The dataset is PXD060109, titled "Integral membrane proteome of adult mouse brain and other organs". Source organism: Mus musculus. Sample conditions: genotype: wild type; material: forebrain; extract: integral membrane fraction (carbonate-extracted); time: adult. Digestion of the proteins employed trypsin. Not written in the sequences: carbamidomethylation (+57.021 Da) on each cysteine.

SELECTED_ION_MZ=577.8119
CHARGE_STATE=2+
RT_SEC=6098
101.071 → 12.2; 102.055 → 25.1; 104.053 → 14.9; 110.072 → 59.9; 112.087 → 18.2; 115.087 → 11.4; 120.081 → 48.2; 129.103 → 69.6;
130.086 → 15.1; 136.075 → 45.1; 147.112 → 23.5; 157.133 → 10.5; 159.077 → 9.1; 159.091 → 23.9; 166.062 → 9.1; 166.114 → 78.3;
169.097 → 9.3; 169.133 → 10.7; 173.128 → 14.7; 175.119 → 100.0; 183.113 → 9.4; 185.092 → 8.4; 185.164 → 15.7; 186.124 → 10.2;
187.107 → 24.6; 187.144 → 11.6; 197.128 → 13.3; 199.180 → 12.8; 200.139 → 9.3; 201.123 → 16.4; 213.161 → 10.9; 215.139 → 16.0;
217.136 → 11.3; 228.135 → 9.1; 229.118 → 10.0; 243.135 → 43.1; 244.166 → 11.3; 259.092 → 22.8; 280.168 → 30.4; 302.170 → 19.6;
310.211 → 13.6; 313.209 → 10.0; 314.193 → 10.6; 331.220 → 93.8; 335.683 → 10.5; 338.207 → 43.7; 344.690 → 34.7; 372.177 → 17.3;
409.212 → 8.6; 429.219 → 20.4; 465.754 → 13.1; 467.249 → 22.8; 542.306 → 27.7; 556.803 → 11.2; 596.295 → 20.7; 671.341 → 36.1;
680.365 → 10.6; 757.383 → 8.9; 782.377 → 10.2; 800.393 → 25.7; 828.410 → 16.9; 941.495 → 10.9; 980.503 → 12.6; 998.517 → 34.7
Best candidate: (pyro)-QLLEELDRR
Probability: 99%
Modifications: cyclisation to pyroglutamate on the N-terminus | Calculated monoisotopic mass: 1153.6091 Da | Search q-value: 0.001 | Measured neutral mass: 1153.609 Da | Stretches of unproven order: Q1-L2, L6-D7
Marked peaks: 101.071 -> imm(Q) | 102.055 -> imm(E) | 112.087 -> imm(R-17) | 175.119 -> y1 | 197.128 -> a2 | 280.168 -> y4(2+) | 310.211 -> a3 | 313.209 -> y2-18 | 314.193 -> y2-17 | 331.220 -> y2 | 335.683 -> y5-18(2+) | 338.207 -> b3 | 344.690 -> y5(2+) | 372.177 -> int. LEE | 409.212 -> y6(2+) | 429.219 -> y3-17 | 465.754 -> y7(2+) | 467.249 -> b4 | 542.306 -> y4-17 | 596.295 -> b5 | 671.341 -> y5-17 | 800.393 -> y6-17 | 980.503 -> b8